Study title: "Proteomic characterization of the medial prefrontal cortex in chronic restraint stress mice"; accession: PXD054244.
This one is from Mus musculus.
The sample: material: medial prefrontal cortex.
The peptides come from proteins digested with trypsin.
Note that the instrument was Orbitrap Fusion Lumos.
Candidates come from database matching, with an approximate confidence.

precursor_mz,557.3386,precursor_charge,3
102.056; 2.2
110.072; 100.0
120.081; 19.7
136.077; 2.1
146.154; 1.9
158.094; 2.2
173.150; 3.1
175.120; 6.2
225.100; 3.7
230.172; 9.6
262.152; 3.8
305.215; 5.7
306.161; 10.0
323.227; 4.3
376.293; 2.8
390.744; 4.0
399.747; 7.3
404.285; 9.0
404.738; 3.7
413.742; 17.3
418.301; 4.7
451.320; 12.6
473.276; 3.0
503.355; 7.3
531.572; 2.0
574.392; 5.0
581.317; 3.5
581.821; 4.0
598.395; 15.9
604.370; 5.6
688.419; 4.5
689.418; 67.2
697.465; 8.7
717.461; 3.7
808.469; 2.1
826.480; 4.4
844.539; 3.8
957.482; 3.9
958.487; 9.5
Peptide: [TMTpro]-VVADHFVFK[TMTpro] [almost certain]
Modified residues: a TMTpro tag on the N-terminus and a TMTpro tag on K9; Elemental formula: C68[13C]14H126N14[15N]4O18; Intensity explained: 73%; Bonds covered: 8 of 8; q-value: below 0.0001; Protein match: DGAT1/2-independent enzyme synthesizing storage lipids (Tmem68, Q9D850); Protein positions: 153-161; Species: Mus musculus
Fragment annotation:
- 110.072: imm(H)
- 120.081: imm(F)
- 305.215: tag ion
- 376.293: a1+
- 404.285: b1+
- 404.738: b5-H2O++
- 413.742: b5++
- 451.320: y1+
- 503.355: b2+
- 574.392: b3+
- 598.395: y2+
- 689.418: b4+
- 697.465: y3+
- 808.469: b5-H2O+
- 826.480: b5+
- 844.539: y4+